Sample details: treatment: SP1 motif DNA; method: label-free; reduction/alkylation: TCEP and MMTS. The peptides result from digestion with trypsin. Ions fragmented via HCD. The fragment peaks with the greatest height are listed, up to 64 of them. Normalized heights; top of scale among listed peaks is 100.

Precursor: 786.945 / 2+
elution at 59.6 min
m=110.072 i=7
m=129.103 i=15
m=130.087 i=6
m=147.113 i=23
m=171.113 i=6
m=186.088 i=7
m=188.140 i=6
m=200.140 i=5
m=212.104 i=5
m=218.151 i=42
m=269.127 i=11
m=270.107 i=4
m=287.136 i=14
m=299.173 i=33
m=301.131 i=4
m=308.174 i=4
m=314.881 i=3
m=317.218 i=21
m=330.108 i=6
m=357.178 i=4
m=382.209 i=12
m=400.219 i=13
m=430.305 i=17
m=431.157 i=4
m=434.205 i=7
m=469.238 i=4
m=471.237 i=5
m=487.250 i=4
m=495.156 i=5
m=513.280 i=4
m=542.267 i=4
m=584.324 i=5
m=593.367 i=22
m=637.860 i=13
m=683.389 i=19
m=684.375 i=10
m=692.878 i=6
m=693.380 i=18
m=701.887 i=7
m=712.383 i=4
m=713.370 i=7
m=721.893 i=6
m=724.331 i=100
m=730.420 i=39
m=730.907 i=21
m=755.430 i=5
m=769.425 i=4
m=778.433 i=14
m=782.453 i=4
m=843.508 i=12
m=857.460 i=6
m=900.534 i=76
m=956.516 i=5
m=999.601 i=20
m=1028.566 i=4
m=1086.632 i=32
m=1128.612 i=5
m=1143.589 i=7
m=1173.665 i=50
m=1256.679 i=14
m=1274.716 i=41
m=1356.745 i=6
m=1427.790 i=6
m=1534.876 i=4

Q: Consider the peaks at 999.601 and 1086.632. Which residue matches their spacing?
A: Peak-to-peak difference 87.031; matches serine (S), residue mass 87.032.

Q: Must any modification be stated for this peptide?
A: No, there is none to report.

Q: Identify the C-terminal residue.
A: Lysine (K).

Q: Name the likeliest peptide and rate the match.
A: IGQTSSVGIHYLVAK
Probability: 99%

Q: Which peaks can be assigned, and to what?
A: [(110.072, "Imm-H"), (129.103, "y1-H2O"), (130.087, "y1-NH3"), (147.113, "y1"), (171.113, "b2"), (186.088, "internal GQ"), (200.140, "y2-H2O"), (218.151, "y2"), (269.127, "internal GQT-H2O"), (287.136, "internal GQT"), (299.173, "b3"), (301.131, "internal HY"), (308.174, "internal GIH"), (317.218, "y3"), (382.209, "b4-H2O"), (400.219, "b4"), (430.305, "y4"), (469.238, "b5-H2O"), (471.237, "internal GIHY"), (487.250, "b5"), (513.280, "internal HYLV"), (593.367, "y5"), (637.860, "y12^2+"), (692.878, "y13-H2O^2+"), (693.380, "y13-NH3^2+"), (701.887, "y13^2+"), (721.893, "y14-NH3^2+"), (730.420, "y6"), (778.433, "parent-NH3^2+"), (843.508, "y7"), (900.534, "y8"), (999.601, "y9"), (1086.632, "y10"), (1143.589, "b11"), (1173.665, "y11"), (1256.679, "b12"), (1274.716, "y12")]